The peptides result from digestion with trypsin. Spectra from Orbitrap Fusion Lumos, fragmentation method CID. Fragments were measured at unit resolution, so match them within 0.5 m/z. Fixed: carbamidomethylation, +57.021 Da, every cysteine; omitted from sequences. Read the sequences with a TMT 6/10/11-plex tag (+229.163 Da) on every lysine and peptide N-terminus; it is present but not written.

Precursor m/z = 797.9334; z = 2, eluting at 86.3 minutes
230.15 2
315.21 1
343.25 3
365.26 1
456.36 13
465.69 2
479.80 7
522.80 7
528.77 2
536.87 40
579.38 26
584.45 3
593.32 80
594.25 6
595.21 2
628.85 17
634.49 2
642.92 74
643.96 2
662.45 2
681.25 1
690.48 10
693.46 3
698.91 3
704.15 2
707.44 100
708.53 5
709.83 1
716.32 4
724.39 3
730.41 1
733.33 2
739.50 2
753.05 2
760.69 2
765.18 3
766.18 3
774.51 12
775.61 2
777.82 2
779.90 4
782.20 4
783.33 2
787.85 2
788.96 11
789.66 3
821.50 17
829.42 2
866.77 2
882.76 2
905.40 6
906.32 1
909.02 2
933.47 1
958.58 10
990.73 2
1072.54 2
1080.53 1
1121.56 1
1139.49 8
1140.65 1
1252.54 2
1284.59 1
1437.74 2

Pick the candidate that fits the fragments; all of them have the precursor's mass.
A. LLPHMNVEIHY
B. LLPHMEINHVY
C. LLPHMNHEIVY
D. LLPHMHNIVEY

(D)

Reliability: 99%
Annotation: 707.44: b10++, 593.32: b8++, 642.92: b9++, 536.87: b7++, 821.50: b5+, 456.36: b2+, 774.51: y6+, 788.96: precursor-H2O++, 690.48: b4+, 958.58: b6+, 1139.49: y9+, 479.80: b6++, 905.40: y7+, 343.25: b1+, 775.61: y6+ 13C, 662.45: a4+, 906.32: y7+ 13C, 1140.65: y9+ 13C